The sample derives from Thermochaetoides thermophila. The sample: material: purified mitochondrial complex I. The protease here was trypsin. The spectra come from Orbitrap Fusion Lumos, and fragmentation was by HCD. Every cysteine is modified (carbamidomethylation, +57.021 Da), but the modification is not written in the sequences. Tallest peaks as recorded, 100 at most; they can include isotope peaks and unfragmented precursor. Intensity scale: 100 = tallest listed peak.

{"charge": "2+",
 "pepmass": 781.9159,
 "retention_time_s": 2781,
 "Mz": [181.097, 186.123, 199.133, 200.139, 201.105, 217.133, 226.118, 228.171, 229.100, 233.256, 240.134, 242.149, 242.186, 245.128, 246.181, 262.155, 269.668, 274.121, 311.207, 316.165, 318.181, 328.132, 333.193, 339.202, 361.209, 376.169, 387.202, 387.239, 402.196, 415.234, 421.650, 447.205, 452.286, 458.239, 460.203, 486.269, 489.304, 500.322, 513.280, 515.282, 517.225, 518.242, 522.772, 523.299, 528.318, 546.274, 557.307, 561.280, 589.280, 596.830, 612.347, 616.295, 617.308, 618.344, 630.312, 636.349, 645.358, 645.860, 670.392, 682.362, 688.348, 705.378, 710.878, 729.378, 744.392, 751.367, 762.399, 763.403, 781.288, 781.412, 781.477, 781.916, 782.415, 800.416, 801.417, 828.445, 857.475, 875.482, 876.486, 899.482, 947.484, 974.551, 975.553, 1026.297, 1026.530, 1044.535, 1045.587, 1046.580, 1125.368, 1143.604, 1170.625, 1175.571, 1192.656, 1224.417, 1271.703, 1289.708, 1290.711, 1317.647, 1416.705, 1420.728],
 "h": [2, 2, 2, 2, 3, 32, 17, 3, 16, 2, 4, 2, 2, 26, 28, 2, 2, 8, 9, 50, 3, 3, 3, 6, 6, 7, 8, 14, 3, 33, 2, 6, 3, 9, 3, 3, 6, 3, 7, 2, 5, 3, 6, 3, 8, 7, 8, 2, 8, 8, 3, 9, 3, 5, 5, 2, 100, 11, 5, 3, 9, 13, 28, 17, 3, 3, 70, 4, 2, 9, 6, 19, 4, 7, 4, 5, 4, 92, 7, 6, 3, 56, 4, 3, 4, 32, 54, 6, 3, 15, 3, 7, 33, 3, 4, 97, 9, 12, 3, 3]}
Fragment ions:
- 246.181: y2 +VK
- 361.209: y3 +D
- 489.304: y4 +K
- 618.344: y5 +E
- 705.378: y6 +S
- 762.399: y7 +G
- 875.482: y8 +I
- 974.551: y9 +V
- 1045.587: y10 +A
- 523.299: y10++
- 1192.656: y11 +F
- 596.830: y11++
- 1289.708: y12 +P
- 645.358: y12++
- 710.878: y13++ +M
- 274.121: b3 +AAM
- 518.242: b5 +PF
- 589.280: b6 +A
- 688.348: b7 +V
- 1317.647: b13
- 1416.705: b14 +V
- 228.171: y2-H2O
- 744.392: y7-H2O
- 857.475: y8-H2O
- 1271.703: y12-H2O
- 636.349: y12-H2O++
- 781.916: prec++
- 201.105: MP-CO internal
- 217.133: PF-CO internal
- 229.100: MP internal
- 245.128: PF internal
- 316.165: PFA internal
- 318.181: FAV internal
- 376.169: MPF internal
- 402.196: GSEK internal
- 415.234: PFAV internal
- 447.205: AMPF internal
- 460.203: SEKD internal
- 528.318: PFAVI internal
- 645.860: y12++ M+1
- 763.403: y7 M+1
- 782.415: prec++ M+1
- 876.486: y8 M+1
- 975.553: y9 M+1
- 1290.711: y12 M+1
Candidate: AAMPFAVIGSEKDVK
Estimated confidence: 0.99
Runners-up: none found
Chemical formula: C70H115N17O21S
Theoretical neutral mass: 1561.8174 Da
Share of listed intensity explained: 75%
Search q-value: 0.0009
Protein's organism: Chaetomium thermophilum
Residues the ladder does not order: none